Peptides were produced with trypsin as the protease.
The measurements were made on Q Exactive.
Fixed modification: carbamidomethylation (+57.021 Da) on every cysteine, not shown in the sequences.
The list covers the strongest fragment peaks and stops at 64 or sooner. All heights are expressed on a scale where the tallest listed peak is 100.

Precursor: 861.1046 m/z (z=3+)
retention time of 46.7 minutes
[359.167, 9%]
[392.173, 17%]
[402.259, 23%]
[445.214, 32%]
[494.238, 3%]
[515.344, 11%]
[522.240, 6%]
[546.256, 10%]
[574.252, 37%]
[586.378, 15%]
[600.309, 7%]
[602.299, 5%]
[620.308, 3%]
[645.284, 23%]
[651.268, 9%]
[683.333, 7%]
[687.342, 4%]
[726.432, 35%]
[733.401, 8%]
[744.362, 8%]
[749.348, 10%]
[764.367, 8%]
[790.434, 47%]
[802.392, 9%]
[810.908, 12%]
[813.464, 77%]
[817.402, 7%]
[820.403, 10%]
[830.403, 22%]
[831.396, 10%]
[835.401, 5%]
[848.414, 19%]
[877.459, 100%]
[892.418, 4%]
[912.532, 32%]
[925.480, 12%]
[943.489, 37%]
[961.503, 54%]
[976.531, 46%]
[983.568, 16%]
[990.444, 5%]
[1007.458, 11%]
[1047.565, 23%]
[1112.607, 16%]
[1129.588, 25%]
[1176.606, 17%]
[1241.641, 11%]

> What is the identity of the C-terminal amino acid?
The residue is arginine (R).

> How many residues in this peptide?
Its length is 25 residues.

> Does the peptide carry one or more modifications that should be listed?
Affirmative: oxidation on M19.

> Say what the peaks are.
ion	m/z
y(6)	586.378
y(7) +M(ox)	733.401
y(8) +G	790.434
y(9) +S	877.459
y(10) +V	976.531
y(11) +A	1047.565
y(12) +E	1176.606
y(16) 2+	810.908
b(6)	620.308
b(7) +E	749.348
b(8) +V	848.414
b(9) +I	961.503
b(11) +PA	1129.588
y(8)-CH4SO	726.432
y(9)-CH4SO	813.464
y(10)-CH4SO	912.532
y(11)-CH4SO	983.568
y(12)-CH4SO	1112.607
y(16)-NH3 2+	802.392
b(6)-H2O	602.299
b(8)-H2O	830.403
b(8)-NH3	831.396
b(9)-H2O	943.489
internal PAFEE	574.252

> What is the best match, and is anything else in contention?
FTLGSNEVIPAFEEAVSGM(ox)ALGGIR, confident

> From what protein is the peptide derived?
Peptidyl-prolyl cis-trans isomerase FKBP19, chloroplastic (FKBP19, Q9LYR5), residues 175 to 199 (shared; other genes: 3).